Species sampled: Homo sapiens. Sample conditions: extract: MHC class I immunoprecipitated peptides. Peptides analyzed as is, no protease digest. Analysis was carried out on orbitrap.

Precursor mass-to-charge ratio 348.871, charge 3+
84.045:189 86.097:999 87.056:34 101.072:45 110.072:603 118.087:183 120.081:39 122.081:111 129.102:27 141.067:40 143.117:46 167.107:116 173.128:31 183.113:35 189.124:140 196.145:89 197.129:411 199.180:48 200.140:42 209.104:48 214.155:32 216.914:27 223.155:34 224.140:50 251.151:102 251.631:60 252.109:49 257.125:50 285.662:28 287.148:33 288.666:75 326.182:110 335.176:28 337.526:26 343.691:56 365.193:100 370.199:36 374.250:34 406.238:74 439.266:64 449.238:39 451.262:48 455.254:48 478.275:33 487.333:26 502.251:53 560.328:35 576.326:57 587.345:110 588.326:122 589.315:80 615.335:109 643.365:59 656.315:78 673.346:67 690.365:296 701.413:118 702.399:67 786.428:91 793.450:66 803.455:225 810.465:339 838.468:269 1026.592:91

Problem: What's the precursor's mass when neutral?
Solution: 1043.591 Da; that is (m/z − 1.00728) times 3.

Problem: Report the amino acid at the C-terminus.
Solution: Valine, V.

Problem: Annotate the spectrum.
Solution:
118.087 y1 +V
189.124 y2 +A
326.182 y3 +H
439.266 y4 +L
576.326 y5 +H
288.666 y5^2
690.365 y6 +N
803.455 y7 +I
673.346 y6-17
786.428 y7-17
224.140 b2-18
451.262 b4-18
588.326 b5-18
589.315 b5-17
701.413 b6-18
702.399 b6-17
838.468 b7-18
455.254 b8-18^2
101.072 a1
214.155 a2
209.104 int. HA
223.155 int. HL-28
251.151 int. HL
252.109 int. NH
365.193 int. INH
478.275 int. LINH
502.251 int. NHLH
84.045 imm. Q-17
86.097 imm. L/I
87.056 imm. N
110.072 imm. H

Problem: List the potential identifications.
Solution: QLINHLHAV
Match confidence: very high, 99%

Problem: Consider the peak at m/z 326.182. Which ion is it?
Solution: The peak at m/z 326.182 is y3: the last 3 residues (HAV), charge 1+.

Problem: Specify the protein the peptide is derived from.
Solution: Class E basic helix-loop-helix protein 41 (BHLHE41, Q9C0J9), residues 161 to 169.